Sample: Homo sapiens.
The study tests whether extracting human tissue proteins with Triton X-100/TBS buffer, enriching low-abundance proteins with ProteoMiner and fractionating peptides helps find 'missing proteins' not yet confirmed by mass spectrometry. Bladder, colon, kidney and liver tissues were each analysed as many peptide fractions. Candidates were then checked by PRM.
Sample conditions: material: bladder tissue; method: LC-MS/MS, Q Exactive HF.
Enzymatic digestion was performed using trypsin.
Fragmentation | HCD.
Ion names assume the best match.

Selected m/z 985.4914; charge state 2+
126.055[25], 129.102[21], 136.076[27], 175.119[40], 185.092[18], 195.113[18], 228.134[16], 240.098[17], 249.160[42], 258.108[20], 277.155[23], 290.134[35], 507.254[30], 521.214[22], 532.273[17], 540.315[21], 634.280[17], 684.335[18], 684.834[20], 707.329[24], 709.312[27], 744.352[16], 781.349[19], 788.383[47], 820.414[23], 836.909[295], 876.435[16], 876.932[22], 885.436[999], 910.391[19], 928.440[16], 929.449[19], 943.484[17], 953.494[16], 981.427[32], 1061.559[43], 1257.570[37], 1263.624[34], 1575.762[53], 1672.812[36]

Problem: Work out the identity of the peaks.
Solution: 175.119 = y1; 185.092 = SP internal; 195.113 = PP internal; 507.254 = y5; 707.329 = y7; 788.383 = y15²⁺; 820.414 = y8; 836.909 = y16²⁺; 876.435 = y17-H2O²⁺; 876.932 = y17-H2O²⁺ M+1; 885.436 = y17²⁺; 1061.559 = y10; 1263.624 = y12; 1575.762 = y15; 1672.812 = y16

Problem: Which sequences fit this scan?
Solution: LSPPPSQSDQLLAESSSAR (secure, 99%)